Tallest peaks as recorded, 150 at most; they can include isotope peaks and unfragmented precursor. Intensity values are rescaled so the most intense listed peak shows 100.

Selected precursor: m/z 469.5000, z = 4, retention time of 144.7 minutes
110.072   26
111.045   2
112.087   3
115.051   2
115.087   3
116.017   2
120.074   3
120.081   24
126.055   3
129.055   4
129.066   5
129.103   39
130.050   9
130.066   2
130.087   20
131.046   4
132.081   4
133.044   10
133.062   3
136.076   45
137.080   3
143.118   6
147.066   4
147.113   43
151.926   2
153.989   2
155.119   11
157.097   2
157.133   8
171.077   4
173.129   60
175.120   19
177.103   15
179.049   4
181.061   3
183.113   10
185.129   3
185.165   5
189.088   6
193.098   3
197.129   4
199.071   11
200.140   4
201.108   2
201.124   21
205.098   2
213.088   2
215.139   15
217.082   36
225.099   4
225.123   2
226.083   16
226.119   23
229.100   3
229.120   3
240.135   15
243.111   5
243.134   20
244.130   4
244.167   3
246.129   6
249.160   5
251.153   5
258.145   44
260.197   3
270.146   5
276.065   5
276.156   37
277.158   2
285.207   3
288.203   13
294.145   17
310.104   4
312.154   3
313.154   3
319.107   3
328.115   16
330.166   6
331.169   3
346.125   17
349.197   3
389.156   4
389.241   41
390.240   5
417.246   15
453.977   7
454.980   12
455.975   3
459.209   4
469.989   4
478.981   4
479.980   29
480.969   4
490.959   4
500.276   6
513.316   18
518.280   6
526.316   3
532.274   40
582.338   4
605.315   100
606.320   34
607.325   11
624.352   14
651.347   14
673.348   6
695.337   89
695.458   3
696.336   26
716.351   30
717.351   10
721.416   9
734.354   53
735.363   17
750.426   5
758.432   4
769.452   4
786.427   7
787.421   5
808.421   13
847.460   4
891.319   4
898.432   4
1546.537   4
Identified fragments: 112.087 is imm(R-NH3); 129.103 is y1-H2O+; 130.066 is y2-NH3++; 130.087 is y1-NH3+; 133.044 is imm(C(cam)); 147.113 is y1+; 225.123 is b5+++; 258.145 is y2-H2O+; 276.156 is y2+; 277.158 is y2+ iso1; 285.207 is b2+; 312.154 is int LES-H2O; 328.115 is int ESE-H2O; 330.166 is int LES; 331.169 is int LES iso1; 346.125 is int ESE; 389.241 is y3+; 459.209 is int LESE; 500.276 is y4-H2O+; 513.316 is b4+; 518.280 is y4+; 605.315 is y5+; 606.320 is y5+ iso1; 607.325 is y5+ iso2; 673.348 is b5+; 716.351 is y6-H2O+; 717.351 is y6-H2O+ iso1; 734.354 is y6+; 735.363 is y6+ iso1; 758.432 is a6+; 786.427 is b6+
Matches:
* RKLDC(+57.02)IQNLESEIEK - very high, 99%
Formula: C78H135N23O28S
Error: +7.5 ppm
Explained intensity: 40%
Taxon: Homo sapiens
Observed mass: 1873.971 Da
Residues whose order the peaks leave open: R1-K2, L3-D4, Q7-L9

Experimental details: This sample is of Homo sapiens origin. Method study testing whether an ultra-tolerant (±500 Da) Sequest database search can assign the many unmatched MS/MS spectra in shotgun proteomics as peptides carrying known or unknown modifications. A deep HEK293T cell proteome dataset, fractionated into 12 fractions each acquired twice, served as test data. Conditions of this sample: strain: HEK293T; material: cells; method: Q Exactive, data-dependent MS/MS. Proteins were cut into peptides with trypsin. The fragmentation method was HCD.